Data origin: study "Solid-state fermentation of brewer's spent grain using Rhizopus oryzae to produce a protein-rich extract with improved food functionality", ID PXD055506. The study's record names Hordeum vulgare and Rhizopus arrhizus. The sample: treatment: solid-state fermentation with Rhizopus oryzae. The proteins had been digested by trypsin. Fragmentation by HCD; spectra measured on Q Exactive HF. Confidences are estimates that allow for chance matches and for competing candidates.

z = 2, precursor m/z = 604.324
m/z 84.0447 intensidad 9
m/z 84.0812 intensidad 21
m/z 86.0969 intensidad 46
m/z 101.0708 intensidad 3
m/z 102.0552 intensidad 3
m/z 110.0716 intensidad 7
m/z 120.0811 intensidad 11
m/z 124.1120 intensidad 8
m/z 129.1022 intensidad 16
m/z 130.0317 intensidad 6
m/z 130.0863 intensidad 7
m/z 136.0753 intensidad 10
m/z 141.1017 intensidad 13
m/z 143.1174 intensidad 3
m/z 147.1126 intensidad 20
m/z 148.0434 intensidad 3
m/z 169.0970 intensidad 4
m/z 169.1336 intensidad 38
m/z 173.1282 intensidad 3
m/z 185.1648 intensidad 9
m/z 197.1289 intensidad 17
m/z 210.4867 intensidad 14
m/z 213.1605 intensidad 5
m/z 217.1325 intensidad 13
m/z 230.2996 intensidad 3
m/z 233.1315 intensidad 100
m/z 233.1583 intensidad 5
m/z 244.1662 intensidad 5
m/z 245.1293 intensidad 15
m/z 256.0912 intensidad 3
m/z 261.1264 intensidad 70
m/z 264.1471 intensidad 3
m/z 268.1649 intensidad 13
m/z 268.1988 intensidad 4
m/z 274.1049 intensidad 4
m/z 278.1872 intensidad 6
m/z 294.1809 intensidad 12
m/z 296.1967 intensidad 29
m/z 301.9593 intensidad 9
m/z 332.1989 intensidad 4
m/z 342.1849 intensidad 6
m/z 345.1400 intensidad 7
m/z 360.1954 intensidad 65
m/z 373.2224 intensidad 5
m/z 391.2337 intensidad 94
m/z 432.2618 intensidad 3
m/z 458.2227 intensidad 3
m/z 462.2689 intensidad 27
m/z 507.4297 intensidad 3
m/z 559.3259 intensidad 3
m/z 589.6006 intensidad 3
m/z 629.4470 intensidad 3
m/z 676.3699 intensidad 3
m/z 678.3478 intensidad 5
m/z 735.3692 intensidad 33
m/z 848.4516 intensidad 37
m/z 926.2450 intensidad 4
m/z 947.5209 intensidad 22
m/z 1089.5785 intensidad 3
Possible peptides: {"M(ox)LVIGSEAPFK": 0.99}
Elemental formula: C55H90N12O16S
Taxon: Hordeum vulgare
Observed mass: 1206.633 Da
Order not shown by the fragments: M1-L2, S6-E7
Explained peaks:
84.04,imm. E-H2O
84.08,imm. K-NH3
86.10,imm. L/I
102.06,imm. E
120.08,imm. F
129.10,y1-H2O
130.09,y1-NH3
141.10,int AP-CO
147.11,y1
169.10,int AP
185.16,int LV-CO
197.13,b2-CH4SO
213.16,int LV
217.13,int PF-CO
233.13,a2
245.13,int PF
256.09,int GSE-H2O
261.13,b2
274.10,int GSE
294.18,y2
296.20,b3-CH4SO
332.20,a3
342.18,b3-H2O
345.14,int GSEA
360.20,b3
373.22,y3-H2O
391.23,y3
462.27,y4
678.35,y6
735.37,y7
848.45,y8
947.52,y9